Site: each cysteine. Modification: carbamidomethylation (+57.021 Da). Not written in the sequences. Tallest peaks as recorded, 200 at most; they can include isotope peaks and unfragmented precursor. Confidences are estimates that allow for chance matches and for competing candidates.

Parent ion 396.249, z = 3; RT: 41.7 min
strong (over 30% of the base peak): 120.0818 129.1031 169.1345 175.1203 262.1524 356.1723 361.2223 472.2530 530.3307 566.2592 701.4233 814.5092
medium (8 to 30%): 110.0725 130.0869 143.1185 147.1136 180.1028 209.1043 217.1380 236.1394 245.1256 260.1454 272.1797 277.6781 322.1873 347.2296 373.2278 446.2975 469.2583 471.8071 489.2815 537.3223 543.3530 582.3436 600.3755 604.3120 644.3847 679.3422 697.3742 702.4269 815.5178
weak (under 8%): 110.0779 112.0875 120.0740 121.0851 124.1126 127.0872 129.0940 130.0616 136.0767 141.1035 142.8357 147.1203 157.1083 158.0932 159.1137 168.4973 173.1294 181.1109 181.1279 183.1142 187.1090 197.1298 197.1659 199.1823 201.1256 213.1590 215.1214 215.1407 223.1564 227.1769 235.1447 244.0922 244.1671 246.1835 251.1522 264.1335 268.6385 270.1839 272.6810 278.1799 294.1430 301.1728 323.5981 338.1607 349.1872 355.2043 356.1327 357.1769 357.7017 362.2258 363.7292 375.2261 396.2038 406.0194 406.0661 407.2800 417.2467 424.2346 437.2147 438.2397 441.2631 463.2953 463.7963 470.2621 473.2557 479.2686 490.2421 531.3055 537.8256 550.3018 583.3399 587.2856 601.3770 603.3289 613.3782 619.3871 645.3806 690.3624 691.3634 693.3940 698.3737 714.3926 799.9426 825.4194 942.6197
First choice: LMKITGPVTVK [99%]
Formula: C54H99N13O14S; Cleavages seen: 10 of 10; From protein: Noelin-3 (OLFM3, Q96PB7); Residues: 222-232; Organism: Homo sapiens; Order not shown by the fragments: none
Ion assignments: 129.1031 is y1-H2O; 130.0869 is y1-NH3; 147.1136 is y1; 215.1407 is y4-NH3 2+; 217.1380 is a2; 235.1447 is b4-NH3 2+; 246.1835 is y2; 272.1797 is y5 2+; 272.6810 is y5 2+ isotope; 347.2296 is y3; 373.2278 is b3; 446.2975 is y4; 463.2953 is y9-NH3 2+; 463.7963 is y9-NH3 2+ isotope; 471.8071 is y9 2+; 537.3223 is y10 2+; 537.8256 is y10 2+ isotope; 543.3530 is y5; 600.3755 is y6; 601.3770 is y6 isotope; 644.3847 is b6; 701.4233 is y7; 702.4269 is y7 isotope; 814.5092 is y8; 815.5178 is y8 isotope

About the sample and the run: Sample: Homo sapiens. The digestion used trypsin. The method of fragmentation was HCD.